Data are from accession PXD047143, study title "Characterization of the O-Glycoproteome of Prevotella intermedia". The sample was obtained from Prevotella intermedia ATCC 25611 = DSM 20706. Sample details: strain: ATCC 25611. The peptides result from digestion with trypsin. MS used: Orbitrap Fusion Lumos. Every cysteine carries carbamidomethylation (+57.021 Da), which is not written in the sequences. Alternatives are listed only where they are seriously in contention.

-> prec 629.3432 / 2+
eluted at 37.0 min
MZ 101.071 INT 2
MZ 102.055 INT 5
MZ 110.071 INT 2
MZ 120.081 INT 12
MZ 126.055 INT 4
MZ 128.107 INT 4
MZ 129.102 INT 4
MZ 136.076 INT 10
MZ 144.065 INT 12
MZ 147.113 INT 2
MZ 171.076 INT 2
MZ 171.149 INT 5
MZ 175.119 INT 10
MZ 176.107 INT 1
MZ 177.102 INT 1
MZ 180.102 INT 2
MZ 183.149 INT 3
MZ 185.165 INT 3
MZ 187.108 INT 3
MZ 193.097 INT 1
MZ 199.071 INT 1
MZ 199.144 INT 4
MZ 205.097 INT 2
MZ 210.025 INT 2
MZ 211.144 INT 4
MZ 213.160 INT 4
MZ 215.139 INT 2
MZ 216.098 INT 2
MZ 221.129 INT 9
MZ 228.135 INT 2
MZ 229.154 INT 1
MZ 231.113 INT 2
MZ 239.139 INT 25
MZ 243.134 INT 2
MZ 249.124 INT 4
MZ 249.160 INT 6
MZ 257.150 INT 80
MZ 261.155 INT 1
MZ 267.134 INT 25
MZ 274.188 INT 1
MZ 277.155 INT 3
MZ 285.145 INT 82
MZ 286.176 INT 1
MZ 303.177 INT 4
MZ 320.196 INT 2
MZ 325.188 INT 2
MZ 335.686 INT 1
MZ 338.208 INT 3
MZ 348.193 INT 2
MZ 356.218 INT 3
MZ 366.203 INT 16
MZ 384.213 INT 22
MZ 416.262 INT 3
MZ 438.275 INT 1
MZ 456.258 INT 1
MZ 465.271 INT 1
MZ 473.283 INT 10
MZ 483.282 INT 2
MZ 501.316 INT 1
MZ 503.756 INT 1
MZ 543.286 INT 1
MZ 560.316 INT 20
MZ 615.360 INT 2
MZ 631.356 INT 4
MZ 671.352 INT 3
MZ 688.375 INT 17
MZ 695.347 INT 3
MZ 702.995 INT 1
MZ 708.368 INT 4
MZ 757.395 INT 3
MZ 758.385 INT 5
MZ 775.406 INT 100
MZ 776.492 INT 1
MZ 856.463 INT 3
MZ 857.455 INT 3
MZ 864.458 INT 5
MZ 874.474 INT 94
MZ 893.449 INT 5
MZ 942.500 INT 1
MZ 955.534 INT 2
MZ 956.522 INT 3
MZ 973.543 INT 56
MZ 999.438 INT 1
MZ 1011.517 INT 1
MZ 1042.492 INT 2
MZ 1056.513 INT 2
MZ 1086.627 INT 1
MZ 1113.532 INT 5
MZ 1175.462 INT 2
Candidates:
1. [Acetyl]-EIVVSQSGIQR [leaning]
Fragment ions: 101.07 Q immonium, 102.06 E immonium, 144.07 a1, 171.15 internal VV-CO, 175.12 y1, 185.17 internal IV-CO, 187.11 internal VS, 199.14 internal VV, 213.16 internal IV, 216.10 internal SQ, 257.15 a2, 267.13 b2-H2O, 285.15 b2, 286.18 internal VVS, 303.18 y2, 335.69 y6-H2O++, 356.22 a3, 366.20 b3-H2O, 384.21 b3, 416.26 y3, 456.26 y4-NH3, 465.27 b4-H2O, 473.28 y4, 483.28 b4, 543.29 y5-NH3, 560.32 y5, 671.35 y6-NH3, 688.38 y6, 757.40 y7-H2O, 758.39 y7-NH3, 775.41 y7, 856.46 y8-H2O, 857.46 y8-NH3, 874.47 y8, 955.53 y9-H2O, 956.52 y9-NH3, 973.54 y9, 1086.63 y10